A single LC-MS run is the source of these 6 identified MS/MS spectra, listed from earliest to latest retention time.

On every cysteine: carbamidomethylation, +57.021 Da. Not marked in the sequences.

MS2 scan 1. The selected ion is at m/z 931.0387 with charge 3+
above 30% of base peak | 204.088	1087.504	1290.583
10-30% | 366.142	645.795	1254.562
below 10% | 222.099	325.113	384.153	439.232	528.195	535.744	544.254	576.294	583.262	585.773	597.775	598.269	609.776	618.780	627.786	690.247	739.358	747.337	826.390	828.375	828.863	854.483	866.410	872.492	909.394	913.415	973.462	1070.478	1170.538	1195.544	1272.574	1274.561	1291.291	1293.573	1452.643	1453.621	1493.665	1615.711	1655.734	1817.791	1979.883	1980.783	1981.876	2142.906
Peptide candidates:
1. NFSYHTYR plus an N-glycan near 1703 Da; its composition is open, taking the precursor as the M+1 isotope peak - 90%
Explained peaks: oxonium HexNAc 204.088, Y1 1290.583, Y0 1087.504, oxonium HexHexNAc 366.142, Y1^2 645.795, Y0^2 544.254, Y2 1493.665, Y3 1655.734, y6 826.390, oxonium Hex2HexNAc 528.195, Y2^2 747.337, Y4 1817.791, y4 576.294, y3 439.232, y7 973.462, y5 739.358, Y4^2 909.394

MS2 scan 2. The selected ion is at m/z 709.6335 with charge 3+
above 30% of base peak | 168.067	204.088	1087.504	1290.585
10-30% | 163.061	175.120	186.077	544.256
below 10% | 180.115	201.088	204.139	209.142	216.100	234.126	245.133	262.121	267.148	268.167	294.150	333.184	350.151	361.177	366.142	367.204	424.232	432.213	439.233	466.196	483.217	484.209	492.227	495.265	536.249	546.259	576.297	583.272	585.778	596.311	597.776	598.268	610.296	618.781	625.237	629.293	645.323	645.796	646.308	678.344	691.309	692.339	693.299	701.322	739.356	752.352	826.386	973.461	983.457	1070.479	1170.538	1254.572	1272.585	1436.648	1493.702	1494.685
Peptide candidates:
1. N[Glycan:HexNAc2Hex3Fuc1]FSYHTYR as its M+1 isotope - 90%
Theoretical neutral mass: 2124.8634 Da
Share of listed intensity explained: 67%
Explained peaks: oxonium HexNAc 204.088, Y1 1290.585, Y0 1087.504, oxonium HexNAc-2H2O 168.067, oxonium HexNAc-H2O 186.077, Y0^2 544.256, y1 175.120, oxonium HexHexNAc 366.142, y6 826.386, Y1+Fuc 1436.648, Y1^2 645.796, y4 576.297, y3 439.233, y5 739.356, a2 234.126, y5-H2O^2 361.177, y7 973.461, b2 262.121

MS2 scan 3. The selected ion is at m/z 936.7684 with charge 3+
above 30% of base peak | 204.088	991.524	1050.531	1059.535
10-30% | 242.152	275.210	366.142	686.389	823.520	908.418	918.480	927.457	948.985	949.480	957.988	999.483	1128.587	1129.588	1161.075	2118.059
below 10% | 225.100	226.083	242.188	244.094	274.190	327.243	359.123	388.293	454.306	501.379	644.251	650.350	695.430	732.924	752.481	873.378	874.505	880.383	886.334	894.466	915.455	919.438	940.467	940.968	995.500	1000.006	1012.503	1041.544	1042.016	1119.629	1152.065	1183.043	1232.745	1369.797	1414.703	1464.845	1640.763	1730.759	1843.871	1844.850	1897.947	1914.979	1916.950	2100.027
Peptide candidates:
1. ENNEDFHLN[Glycan:HexNAc2Hex3]ATELLKK as its M+1 isotope - 90%
Theoretical neutral mass: 2806.2655 Da
Share of listed intensity explained: 44%
Explained peaks: oxonium HexNAc 204.088, Y1^2 1059.535, Y0^2 957.988, y2 275.210, Y2^2 1161.075, oxonium HexHexNAc 366.142, Y1 2118.059, Y0 1914.979, y3 388.293, b7 886.334, y4 501.379, LK internal 242.188, b2 244.094, b2-H2O 226.083, NED internal 359.123, b14 1640.763

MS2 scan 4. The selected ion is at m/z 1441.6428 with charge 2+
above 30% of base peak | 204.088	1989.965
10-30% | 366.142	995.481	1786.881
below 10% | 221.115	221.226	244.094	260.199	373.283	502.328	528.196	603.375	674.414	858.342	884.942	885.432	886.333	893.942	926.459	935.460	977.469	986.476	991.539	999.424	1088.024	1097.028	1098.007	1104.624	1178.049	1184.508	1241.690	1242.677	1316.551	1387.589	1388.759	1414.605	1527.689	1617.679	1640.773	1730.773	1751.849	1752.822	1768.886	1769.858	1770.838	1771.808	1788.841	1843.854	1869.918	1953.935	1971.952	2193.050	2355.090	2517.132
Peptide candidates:
1. ENNEDFHLNATELLK, glycosylated (about 1095 Da of glycan, composition uncertain) - 90%
Explained peaks: oxonium HexNAc 204.088, Y1 1989.965, Y1^2 995.481, Y0 1786.881, oxonium HexHexNAc 366.142, Y2^2 1097.028, Y0^2 893.942, b8 999.424, Y2 2193.050, y2 260.199, Y4 2517.132, b7 886.333, Y3 2355.090, oxonium Hex2HexNAc 528.196, y3 373.283, Y3^2 1178.049, b14 1640.773, b13 1527.689, b10 1184.508, y5 603.375, y6 674.414, y4 502.328, a7 858.342, b12 1414.605, b2 244.094

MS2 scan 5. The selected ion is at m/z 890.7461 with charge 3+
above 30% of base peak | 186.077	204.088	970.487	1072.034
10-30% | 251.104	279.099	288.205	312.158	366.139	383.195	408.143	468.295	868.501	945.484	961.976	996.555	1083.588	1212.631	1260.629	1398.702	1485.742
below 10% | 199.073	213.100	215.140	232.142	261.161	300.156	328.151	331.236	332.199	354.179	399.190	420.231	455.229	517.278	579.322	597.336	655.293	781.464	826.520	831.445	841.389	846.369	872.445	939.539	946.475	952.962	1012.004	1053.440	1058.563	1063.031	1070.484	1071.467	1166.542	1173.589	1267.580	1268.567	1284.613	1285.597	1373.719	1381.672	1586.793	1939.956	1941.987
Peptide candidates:
1. APAN[Glycan:HexNAc2Hex2]TSWESGASALEHALK - 90%
Theoretical neutral mass: 2669.2079 Da
Precursor error: +3.2 ppm
Share of listed intensity explained: 53%
Explained peaks: oxonium HexNAc 204.088, Y0^2 970.487, Y1^2 1072.034, oxonium HexNAc-H2O 186.077, y11 1083.588, y12 1212.631, y14 1485.742, y13 1398.702, y8 868.501, y4 468.295, oxonium HexHexNAc 366.139, y10 996.555, Y0 1939.956, y5 597.336, b5 455.229, y15 1586.793, y3 331.236, b4 354.179, y7 781.464, y5-H2O 579.322, y9 939.539, y13-NH3 1381.672

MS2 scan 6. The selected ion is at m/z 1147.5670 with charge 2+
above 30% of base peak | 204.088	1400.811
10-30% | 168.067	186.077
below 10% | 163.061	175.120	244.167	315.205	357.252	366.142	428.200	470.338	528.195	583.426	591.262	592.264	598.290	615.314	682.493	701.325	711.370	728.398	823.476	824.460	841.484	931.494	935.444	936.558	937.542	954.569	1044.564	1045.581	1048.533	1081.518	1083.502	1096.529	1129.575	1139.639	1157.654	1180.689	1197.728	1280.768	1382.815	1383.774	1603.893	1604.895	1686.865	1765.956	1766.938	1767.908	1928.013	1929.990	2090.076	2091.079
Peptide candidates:
1. GGN[Glycan:HexNAc3Hex3]SSLVILLPK as its M+1 isotope - 90%
Theoretical neutral mass: 2292.1095 Da
Share of listed intensity explained: 85%
Explained peaks: oxonium HexNAc 204.088, Y1 1400.811, oxonium HexNAc-H2O 186.077, oxonium HexNAc-2H2O 168.067, oxonium HexHexNAc 366.142, Y2 isotope 1604.895, b10 954.569, Y0 1197.728, b10-NH3 937.542, Y2 1603.893, b9-NH3 824.460, b9 841.484, Y4 1928.013, y2 244.167, Y3 1765.956, b8-NH3 711.370, y5 583.426, b7-NH3 598.290, b8 728.398, y4 470.338, b7 615.314, oxonium Hex2HexNAc 528.195, y3 357.252, b9-H2O 823.476, b10-H2O 936.558, y6 682.493

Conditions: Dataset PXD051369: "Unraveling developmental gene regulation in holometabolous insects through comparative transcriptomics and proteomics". Source species: Bombyx mori. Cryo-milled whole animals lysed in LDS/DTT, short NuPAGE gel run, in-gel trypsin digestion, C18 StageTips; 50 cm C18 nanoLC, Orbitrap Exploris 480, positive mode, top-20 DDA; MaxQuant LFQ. The sample: material: whole animal; time: egg, freshly laid (white); stage: egg. Proteins were subjected to digestion with trypsin. Instrument: Orbitrap Exploris 480 (fragmentation by HCD).